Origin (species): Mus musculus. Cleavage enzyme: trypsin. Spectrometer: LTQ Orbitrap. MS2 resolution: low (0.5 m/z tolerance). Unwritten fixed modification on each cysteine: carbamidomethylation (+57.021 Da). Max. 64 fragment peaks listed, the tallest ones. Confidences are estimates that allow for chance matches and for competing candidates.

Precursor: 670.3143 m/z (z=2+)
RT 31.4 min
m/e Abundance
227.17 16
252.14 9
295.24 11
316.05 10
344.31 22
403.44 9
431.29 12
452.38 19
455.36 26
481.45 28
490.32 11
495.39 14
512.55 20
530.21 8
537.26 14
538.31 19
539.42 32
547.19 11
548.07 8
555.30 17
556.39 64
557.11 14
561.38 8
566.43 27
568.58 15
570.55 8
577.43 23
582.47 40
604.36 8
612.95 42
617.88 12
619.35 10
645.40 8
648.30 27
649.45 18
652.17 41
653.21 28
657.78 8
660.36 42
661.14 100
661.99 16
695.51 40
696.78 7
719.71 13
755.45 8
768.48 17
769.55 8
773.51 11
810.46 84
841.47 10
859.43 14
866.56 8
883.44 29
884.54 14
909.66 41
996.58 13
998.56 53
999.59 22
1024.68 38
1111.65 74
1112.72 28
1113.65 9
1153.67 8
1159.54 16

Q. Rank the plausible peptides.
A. DAEDVDLTHYR(+6) (0.99)

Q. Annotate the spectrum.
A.
* 344.31 = y2
* 431.29 = b4
* 455.36 = y7^2+
* 481.45 = y3
* 530.21 = b5
* 577.43 = y9^2+
* 582.47 = y4
* 612.95 = y10^2+
* 645.40 = b6
* 661.14 = precursor-18^2+
* 695.51 = y5
* 810.46 = y6
* 841.47 = b8-18
* 859.43 = b8
* 909.66 = y7
* 996.58 = b9
* 1024.68 = y8
* 1153.67 = y9
* 1159.54 = b10

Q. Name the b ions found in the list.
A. b4, b5, b6, b8, b9 and b10.

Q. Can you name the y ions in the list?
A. y2, y3, y4, y5, y6, y7, y8, y9 and y10.

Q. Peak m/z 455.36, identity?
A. It is y7^2+ at m/z 455.36: the last 7 residues (VDLTHYR), charge 2+.

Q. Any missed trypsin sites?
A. Zero.